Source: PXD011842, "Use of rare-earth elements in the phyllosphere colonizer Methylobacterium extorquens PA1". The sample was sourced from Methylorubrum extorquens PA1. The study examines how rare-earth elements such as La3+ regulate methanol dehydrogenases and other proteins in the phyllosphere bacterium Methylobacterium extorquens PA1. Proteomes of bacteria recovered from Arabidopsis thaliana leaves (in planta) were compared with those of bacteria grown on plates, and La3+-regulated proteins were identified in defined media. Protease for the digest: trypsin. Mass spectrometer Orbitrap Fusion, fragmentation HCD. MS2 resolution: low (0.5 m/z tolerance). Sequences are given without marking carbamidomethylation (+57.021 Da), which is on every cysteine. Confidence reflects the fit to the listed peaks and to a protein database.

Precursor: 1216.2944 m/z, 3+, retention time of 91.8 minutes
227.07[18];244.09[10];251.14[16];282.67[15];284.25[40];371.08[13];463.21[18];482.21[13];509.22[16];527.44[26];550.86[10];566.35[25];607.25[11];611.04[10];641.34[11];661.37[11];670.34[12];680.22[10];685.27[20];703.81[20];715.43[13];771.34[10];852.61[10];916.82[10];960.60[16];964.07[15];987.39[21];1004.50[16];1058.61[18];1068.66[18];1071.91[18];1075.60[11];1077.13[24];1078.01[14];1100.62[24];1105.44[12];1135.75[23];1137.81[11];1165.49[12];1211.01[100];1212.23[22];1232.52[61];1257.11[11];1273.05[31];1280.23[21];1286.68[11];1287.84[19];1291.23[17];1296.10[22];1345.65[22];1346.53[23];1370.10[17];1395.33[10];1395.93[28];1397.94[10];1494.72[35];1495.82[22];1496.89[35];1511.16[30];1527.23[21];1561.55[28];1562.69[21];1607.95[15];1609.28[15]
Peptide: PETAQTSGSVVQTGGVAFANHLPLALIAGPCQLEGR [0.90]
PTMs: only the fixed ones | Formula: C158H256N46O51S | Error: +1.1 ppm | Matched intensity: 23% | Backbone bonds with an ion: 11 of 35 | Protein's organism: Methylorubrum extorquens | Precursor neutral mass: 3645.861 Da
Ion assignments: [(227.07, "b2+"), (509.22, "b5-H2O+"), (527.44, "b5+"), (550.86, "y10++"), (715.43, "b7+"), (987.39, "y9+"), (1077.13, "b22++"), (1100.62, "y10+"), (1286.68, "b13+"), (1296.10, "y25++"), (1345.65, "y26++"), (1397.94, "y13+"), (1494.72, "y14+"), (1495.82, "y14+ M+1"), (1607.95, "y15+")]